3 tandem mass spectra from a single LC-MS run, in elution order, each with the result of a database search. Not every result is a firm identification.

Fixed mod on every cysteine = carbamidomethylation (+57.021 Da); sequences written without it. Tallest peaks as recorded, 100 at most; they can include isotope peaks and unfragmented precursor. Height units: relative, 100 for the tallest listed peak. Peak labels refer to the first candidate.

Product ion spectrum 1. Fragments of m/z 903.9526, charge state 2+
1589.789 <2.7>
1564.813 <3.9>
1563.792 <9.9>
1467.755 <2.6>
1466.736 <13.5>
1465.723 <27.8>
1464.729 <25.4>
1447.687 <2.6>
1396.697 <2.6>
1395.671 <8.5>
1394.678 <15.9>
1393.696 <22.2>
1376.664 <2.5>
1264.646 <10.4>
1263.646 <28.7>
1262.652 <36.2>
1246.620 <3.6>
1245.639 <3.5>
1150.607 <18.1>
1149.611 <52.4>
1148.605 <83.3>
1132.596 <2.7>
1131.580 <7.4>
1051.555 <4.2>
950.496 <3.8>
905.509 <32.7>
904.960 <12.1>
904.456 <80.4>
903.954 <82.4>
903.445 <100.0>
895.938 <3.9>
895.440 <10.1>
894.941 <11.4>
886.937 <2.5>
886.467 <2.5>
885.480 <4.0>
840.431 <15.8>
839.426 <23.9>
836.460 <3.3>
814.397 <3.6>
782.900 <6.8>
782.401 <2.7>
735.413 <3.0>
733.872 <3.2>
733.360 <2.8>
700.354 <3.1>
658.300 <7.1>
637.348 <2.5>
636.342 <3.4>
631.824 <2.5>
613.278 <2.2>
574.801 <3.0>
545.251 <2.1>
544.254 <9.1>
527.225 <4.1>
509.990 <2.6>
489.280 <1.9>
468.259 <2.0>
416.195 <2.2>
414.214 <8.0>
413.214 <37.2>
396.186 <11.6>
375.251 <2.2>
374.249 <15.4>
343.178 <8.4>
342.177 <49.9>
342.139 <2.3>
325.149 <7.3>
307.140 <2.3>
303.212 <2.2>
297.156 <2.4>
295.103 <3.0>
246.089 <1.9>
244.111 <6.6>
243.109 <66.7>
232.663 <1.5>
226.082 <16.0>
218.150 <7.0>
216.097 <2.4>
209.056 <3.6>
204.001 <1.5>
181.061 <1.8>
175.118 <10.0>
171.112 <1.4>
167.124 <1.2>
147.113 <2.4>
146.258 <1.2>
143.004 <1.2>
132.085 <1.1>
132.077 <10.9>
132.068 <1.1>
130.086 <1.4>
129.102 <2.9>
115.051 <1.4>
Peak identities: 175.118: y1 +R, 303.212: y2 +K, 374.249: y3 +A, 489.280: y4 +D, 636.342: y5 +F, 735.413: y6 +V, 836.460: y7 +T, 950.496: y8 +N, 1051.555: y9 +T, 1148.605: y10 +P, 574.801: y10^2, 1262.652: y11 +N, 631.824: y11^2, 1393.696: y12 +M, 1464.729: y13 +A, 1563.792: y14 +V, 782.401: y14^2, 243.109: b2 +NQ, 342.177: b3 +V, 413.214: b4 +A, 544.254: b5 +M, 658.300: b6 +N, 1131.580: y10-17, 1245.639: y11-17, 1376.664: y12-17, 1447.687: y13-17, 226.082: b2-17, 325.149: b3-17, 396.186: b4-17, 527.225: b5-17, 894.941: precursor-17^2, 903.445: precursor^2, 171.112: internal VA, 216.097: internal TN, 246.089: internal MN, 416.195: internal VAMN, 244.111: b2 isotope, 343.178: b3 isotope, 375.251: y3 isotope, 414.214: b4 isotope, 637.348: y5 isotope, 782.900: y14^2 isotope, 895.440: precursor-17^2 isotope, 895.938: precursor-17^2 2nd isotope, 903.954: precursor^2 isotope, 904.456: precursor^2 2nd isotope, 904.960: precursor^2 3rd isotope, 1149.611: y10 isotope, 1150.607: y10 2nd isotope, 1263.646: y11 isotope, 1264.646: y11 2nd isotope, 1465.723: y13 isotope, 1466.736: y13 2nd isotope
Likeliest peptide: NQVAMNPTNTVFDAKR at M+1 [high, 90%]
Cleavages seen: 14 of 15
Stretches of unproven order: N1-Q2

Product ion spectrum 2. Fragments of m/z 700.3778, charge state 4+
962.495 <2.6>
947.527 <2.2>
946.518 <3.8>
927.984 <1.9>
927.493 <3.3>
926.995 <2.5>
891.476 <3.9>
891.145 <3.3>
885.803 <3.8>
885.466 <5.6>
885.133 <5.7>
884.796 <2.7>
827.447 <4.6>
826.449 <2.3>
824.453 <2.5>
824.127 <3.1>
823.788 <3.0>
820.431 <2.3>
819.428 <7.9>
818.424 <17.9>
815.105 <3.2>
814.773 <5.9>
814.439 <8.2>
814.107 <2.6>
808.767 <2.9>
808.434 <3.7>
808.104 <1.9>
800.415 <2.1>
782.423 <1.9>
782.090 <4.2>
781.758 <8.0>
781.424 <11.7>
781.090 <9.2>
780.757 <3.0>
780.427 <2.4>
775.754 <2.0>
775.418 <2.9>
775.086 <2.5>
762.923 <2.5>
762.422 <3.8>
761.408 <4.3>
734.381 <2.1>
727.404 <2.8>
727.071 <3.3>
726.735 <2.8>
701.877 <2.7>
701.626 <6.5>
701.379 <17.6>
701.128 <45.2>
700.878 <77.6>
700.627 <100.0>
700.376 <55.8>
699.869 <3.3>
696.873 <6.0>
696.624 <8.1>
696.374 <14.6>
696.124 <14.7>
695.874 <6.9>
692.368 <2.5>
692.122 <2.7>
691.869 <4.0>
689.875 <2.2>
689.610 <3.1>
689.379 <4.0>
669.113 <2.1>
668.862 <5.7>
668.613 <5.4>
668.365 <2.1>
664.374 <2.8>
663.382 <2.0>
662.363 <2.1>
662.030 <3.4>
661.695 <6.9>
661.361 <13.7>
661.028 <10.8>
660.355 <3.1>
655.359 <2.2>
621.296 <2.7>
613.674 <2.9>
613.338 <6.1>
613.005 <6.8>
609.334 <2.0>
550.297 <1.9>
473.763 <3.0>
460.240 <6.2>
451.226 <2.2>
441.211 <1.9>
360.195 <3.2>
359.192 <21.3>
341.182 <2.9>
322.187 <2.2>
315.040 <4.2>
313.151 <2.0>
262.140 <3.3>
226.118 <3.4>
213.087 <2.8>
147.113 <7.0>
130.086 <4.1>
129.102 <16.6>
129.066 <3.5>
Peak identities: 147.113: y1 +K, 262.140: y2 +D, 359.192: y3 +P, 460.240: y4 +T, 660.355: y6 +TV, 761.408: y7 +T, 818.424: y8 +G, 946.518: y9 +K, 473.763: y9^2, 613.005: y17^3, 726.735: y20^3 +LVE, 781.090: y21^3 +Y, 823.788: y22^3 +K, 668.365: y24^4 +SN, 129.066: b2 +GA, 621.296: b6, 734.381: b7 +L, 962.495: b9 +VE, 926.995: b17^2, 661.028: b18^3 +K, 780.427: b22^3, 814.107: b23^3 +T, 884.796: b25^3 +PD, 129.102: y1-18, 130.086: y1-17, 341.182: y3-18, 800.415: y8-18, 441.211: b5-17, 695.874: precursor-18^4, 696.124: precursor-17^4, 700.376: precursor^4, 213.087: internal PD, 360.195: y3 isotope, 613.338: y17^3 isotope, 613.674: y17^3 2nd isotope, 661.361: b18^3 isotope, 661.695: b18^3 2nd isotope, 662.030: b18^3 3rd isotope, 668.613: y24^4 isotope, 668.862: y24^4 2nd isotope, 669.113: y24^4 3rd isotope, 696.374: precursor-17^4 isotope, 696.624: precursor-17^4 2nd isotope, 696.873: precursor-17^4 3rd isotope, 700.627: precursor^4 isotope, 700.878: precursor^4 2nd isotope, 701.128: precursor^4 3rd isotope, 727.071: y20^3 isotope, 727.404: y20^3 2nd isotope, 780.757: b22^3 isotope, 781.424: y21^3 isotope, 781.758: y21^3 2nd isotope, 782.090: y21^3 3rd isotope, 819.428: y8 isotope, 820.431: y8 2nd isotope, 824.127: y22^3 isotope, 885.133: b25^3 isotope, 885.466: b25^3 2nd isotope, 885.803: b25^3 3rd isotope, 927.493: b17^2 isotope, 947.527: y9 isotope
Likeliest peptide: GASNKYLVEFRAGKMSLKGTTVTPDK [very high, 99%]
Cleavages seen: 14 of 25
Stretches of unproven order: G1-A2, S3-N4, V8-E9, F10-L17, T21-V22

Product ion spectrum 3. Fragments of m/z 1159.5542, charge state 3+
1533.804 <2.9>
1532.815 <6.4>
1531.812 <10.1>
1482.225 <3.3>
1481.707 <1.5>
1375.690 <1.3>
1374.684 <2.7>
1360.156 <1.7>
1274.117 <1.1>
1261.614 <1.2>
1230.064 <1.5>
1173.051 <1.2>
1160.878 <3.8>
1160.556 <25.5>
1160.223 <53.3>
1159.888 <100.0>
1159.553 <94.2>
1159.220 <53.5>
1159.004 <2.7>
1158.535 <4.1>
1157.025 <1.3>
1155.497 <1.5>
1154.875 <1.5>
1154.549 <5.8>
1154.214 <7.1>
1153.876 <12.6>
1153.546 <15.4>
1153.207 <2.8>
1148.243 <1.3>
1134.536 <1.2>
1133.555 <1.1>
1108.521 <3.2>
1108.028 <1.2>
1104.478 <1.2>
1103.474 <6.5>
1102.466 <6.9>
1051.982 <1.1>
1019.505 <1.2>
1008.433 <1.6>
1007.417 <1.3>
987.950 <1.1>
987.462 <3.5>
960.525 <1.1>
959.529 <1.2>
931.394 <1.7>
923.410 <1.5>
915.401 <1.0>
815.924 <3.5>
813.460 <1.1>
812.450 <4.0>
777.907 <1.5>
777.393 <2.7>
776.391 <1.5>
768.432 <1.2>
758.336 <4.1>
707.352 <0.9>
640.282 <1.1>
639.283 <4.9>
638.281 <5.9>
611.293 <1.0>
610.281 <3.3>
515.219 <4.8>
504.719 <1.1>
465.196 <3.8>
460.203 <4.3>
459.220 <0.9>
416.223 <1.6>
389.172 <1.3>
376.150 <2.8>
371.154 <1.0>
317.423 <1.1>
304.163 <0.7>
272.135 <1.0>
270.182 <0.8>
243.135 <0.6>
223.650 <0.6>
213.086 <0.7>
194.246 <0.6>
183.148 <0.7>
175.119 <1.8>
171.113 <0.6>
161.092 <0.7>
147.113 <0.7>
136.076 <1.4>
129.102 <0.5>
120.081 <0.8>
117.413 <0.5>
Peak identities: 175.119: y1 +R, 304.163: y2 +E, 776.391: y6, 1133.555: y9 +DEL, 1261.614: y10 +Q, 1374.684: y11 +L, 1360.156: y22^2, 1481.707: y24^2 +KD, 272.135: b2 +RD, 515.219: b5 +AGD, 758.336: b7 +KD, 923.410: b16^2, 987.462: b17^2 +K, 1051.982: b18^2 +Q(deam), 1108.521: b19^2 +L, 1230.064: b21^2 +QD, 1153.546: precursor-18^3, 1159.553: precursor^3, 1153.876: precursor-18^3 isotope, 1154.214: precursor-18^3 2nd isotope, 1154.549: precursor-18^3 3rd isotope, 1159.888: precursor^3 isotope, 1160.223: precursor^3 2nd isotope, 1160.556: precursor^3 3rd isotope, 1375.690: y11 isotope
Likeliest peptide: RDAGDKDKEQELSEEDKQ(deam)LQDELEMLVER [low, 40%]; else RDAGDKDKEQ(deam)ELSEEDKQLQDELEMLVER [very low, 25%]; else RDAGDKDKEQELSEEDKQLQDELEMLVER at M+1 [very low, 20%]

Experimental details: Species of origin: Homo sapiens. The sample was digested using trypsin. Ion dissociation was performed by HCD.